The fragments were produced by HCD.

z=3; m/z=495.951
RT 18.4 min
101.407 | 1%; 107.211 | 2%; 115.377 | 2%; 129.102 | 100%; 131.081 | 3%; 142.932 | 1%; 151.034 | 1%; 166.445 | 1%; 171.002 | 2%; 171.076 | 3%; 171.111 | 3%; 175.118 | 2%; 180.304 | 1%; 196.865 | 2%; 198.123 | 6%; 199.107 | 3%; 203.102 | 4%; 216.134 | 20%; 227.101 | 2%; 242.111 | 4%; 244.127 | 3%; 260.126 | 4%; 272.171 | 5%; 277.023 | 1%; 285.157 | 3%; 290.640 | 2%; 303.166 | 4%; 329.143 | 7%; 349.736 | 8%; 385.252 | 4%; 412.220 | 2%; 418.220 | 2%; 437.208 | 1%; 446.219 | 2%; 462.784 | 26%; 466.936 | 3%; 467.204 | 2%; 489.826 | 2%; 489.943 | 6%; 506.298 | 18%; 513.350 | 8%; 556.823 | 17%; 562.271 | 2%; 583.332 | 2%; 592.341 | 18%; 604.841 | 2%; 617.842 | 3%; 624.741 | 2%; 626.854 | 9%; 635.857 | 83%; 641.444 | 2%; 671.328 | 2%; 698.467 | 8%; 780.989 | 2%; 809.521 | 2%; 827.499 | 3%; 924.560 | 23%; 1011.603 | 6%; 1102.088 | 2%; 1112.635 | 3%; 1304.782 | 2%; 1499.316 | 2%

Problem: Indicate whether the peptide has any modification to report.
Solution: No modifications to list.

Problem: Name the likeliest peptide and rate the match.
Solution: SKSATSPEGKKLPR
Confidence in the match: secure, 99%

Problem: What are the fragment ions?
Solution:
y1	175.118
b2-18	198.123
b2-17	199.107
b2	216.134
int PE	227.101
y2	272.171
b3-18	285.157
b3	303.166
y6^2	349.736
y3	385.252
int PEGK	412.220
y8^2	462.784
y13^3	466.936
prec-18^3	489.943
y9^2	506.298
y4	513.350
y10^2	556.823
y11-18^2	583.332
y11^2	592.341
y12-18^2	626.854
y12^2	635.857
y5	641.444
y6	698.467
y7	827.499
y8	924.560
y9	1011.603
y10	1112.635